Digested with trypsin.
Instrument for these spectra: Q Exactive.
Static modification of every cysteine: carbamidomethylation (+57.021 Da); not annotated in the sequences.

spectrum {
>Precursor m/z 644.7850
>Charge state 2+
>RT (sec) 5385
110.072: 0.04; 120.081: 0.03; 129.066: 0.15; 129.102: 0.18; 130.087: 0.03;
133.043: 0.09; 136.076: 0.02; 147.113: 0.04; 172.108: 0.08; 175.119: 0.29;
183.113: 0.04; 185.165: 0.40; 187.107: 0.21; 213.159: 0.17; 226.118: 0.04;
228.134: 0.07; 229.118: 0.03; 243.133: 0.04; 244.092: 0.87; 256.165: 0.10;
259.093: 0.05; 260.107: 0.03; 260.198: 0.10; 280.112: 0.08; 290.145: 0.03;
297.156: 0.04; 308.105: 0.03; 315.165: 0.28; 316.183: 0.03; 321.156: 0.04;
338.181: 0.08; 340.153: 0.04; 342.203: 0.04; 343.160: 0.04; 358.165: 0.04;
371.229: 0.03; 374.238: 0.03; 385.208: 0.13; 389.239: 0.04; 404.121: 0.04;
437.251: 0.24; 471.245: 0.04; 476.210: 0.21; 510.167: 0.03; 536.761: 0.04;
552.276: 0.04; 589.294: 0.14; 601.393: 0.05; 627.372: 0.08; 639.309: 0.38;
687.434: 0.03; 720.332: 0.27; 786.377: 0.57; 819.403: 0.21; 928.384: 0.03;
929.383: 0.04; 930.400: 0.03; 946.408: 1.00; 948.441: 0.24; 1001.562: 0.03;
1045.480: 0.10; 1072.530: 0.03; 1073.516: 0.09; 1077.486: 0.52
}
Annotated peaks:
* 120.08 = immonium F
* 129.07 = b2
* 133.04 = immonium C(cam)
* 136.08 = immonium Y
* 175.12 = y1
* 244.09 = b3
* 260.11 = internal VC
* 280.11 = internal CF-CO
* 308.11 = internal CF
* 315.17 = a4
* 321.16 = y2-NH3
* 338.18 = y2
* 343.16 = b4
* 437.25 = y3
* 510.17 = internal CFSD
* 552.28 = y4
* 639.31 = y5
* 786.38 = y6
* 929.38 = y7-NH3
* 946.41 = y7
* 1045.48 = y8
Possible sequences:
1. AGDVCFSDVYR (confident, 99%)
Modifications: only the fixed ones | Formula: C55H81N15O19S | Mass error: +0.0 ppm | Share of listed intensity explained: 52% | Backbone bonds with an ion: 9 of 10 | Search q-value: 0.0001 | Neutral mass: 1287.555 Da